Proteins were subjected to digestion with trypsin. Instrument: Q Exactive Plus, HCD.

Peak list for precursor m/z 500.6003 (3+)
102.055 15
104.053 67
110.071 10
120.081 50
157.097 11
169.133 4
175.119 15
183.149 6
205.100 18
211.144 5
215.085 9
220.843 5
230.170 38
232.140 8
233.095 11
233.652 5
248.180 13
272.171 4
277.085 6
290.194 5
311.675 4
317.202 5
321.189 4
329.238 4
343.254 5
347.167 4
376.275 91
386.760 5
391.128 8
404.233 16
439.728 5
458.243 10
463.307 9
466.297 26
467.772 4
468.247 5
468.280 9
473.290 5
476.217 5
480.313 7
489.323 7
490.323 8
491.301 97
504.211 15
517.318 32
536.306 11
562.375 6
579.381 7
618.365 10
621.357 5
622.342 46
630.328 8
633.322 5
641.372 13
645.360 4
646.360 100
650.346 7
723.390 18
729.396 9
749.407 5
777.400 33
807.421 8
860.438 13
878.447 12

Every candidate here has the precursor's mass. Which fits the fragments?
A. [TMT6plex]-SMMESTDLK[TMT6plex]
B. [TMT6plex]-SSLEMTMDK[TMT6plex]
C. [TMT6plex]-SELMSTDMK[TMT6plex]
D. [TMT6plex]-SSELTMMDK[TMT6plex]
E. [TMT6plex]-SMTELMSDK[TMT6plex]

B, which is [TMT6plex]-SSLEMTMDK[TMT6plex]. Matches (b and y ions) = 2 for A, 11 for B, 7 for C, 8 for D and 3 for E.

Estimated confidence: almost certain, 99%
Identified fragments: imm. E at 102.055, imm. M at 104.053, int MT-CO at 205.100, int MT-H2O at 215.085, intact tag at 230.170, int MT at 233.095, y3++ at 311.675, b1 at 317.202, y1 at 376.275, b2 at 404.233, y2-H2O at 473.290, a3 at 489.323, y2 at 491.301, b3 at 517.318, a4 at 618.365, y3 at 622.342, b4 at 646.360, y4 at 723.390, a5 at 749.407, b5 at 777.400, b6-H2O at 860.438, b6 at 878.447